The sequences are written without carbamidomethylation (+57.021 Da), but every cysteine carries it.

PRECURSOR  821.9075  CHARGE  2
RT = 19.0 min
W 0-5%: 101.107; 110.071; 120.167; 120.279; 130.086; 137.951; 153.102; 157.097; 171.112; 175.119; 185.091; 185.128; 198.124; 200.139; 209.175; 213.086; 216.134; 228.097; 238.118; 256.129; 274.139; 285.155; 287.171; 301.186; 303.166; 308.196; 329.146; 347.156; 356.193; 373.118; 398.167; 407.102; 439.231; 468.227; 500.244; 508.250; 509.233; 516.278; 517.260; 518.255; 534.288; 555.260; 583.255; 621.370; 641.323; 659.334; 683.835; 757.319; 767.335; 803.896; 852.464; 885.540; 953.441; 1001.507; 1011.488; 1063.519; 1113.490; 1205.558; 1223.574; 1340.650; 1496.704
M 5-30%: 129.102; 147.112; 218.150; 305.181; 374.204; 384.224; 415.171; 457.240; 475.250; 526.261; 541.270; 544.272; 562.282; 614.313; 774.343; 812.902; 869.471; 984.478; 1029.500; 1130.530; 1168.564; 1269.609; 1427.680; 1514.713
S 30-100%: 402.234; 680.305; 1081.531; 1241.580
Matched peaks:
- a1, 101.107
- y1-H2O, 129.102
- y1-NH3, 130.086
- y1, 147.112
- internal-SP-CO, 157.097
- internal-SP, 185.091
- b2-H2O, 198.124
- y2-H2O, 200.139
- internal-PD, 213.086
- b2, 216.134
- y2, 218.150
- internal-PSA-H2O, 238.118
- internal-PSA, 256.129
- b3-H2O, 285.155
- y3-H2O, 287.171
- b3, 303.166
- y3, 305.181
- internal-PPI, 308.196
- internal-SSAT, 347.156
- b4-H2O, 356.193
- internal-CPD, 373.118
- b4, 374.204
- y4-H2O, 384.224
- y4, 402.234
- b5-H2O, 457.240
- internal-PPIC, 468.227
- b5, 475.250
- y5, 517.260
- a6, 534.288
- y10 2+, 541.270
- b6-H2O, 544.272
- b6, 562.282
- internal-PICPD, 583.255
- y6, 614.313
- b7-H2O, 641.323
- b7, 659.334
- internal-PPICPD, 680.305
- y7-NH3, 757.319
- y7, 774.343
- parent-H2O 2+, 812.902
- b9, 869.471
- y9, 984.478
- a10, 1001.507
- b10-H2O, 1011.488
- b10, 1029.500
- y10-H2O, 1063.519
- y10, 1081.531
- y11, 1168.564
- b12-H2O, 1223.574
- b12, 1241.580
- y12, 1269.609
- y13, 1340.650
- y14, 1427.680
- b15, 1496.704
- y15, 1514.713
Best candidate: KSSATSPPICPDPSAK (0.99)
PTMs: only the fixed ones
Precursor mass error: -1.7 ppm
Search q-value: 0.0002
Protein: Nascent polypeptide-associated complex subunit alpha, muscle-specific form (NACA, E9PAV3)
Taxon: Homo sapiens
Precursor neutral mass: 1641.800 Da

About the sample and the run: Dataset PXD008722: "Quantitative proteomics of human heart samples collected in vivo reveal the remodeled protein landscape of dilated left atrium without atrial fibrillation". The sample originates from Homo sapiens. Experimental condition: material: right atrium biopsy; clinical group: mitral valve regurgitation; fraction: 11. The sample was digested using trypsin. Acquired on Q Exactive with HCD.